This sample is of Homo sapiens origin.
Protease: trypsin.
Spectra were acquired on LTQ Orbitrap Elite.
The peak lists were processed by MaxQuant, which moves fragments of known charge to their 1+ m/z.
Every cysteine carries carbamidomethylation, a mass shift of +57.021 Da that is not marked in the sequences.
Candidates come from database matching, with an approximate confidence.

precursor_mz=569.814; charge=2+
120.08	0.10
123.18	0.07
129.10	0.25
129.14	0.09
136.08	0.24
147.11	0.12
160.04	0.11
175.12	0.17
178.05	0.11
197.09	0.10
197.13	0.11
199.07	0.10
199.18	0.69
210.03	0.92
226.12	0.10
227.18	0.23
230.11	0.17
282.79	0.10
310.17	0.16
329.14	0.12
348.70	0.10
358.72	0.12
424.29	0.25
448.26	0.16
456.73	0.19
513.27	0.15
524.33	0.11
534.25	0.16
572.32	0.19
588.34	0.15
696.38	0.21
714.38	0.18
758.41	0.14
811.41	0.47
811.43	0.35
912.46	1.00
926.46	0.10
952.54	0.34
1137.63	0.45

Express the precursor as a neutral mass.
1137.613 Da [(m/z − 1.00728) × 2].

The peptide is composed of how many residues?
Residues: 10.

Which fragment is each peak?
y1 +R 175.12; y4 +VHI 524.33; y6 +GD 696.38; y6^2 348.70; y7 +D 811.41; y8 +T 912.46; y8^2 456.73; y9^2 +L 513.27; b2 +LL 227.18; b7 714.38; a2 199.18

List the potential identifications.
1. LLTDGDVHIR | 0.99

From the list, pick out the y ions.
y1, y4, y6, y7, y8 and y9.

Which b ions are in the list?
b2 and b7.

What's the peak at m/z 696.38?
m/z 696.38 is y6: the last 6 residues (GDVHIR), charge 1+.

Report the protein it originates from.
ATP-dependent RNA helicase DHX30 (DHX30, Q7L2E3), residues 1101 to 1110.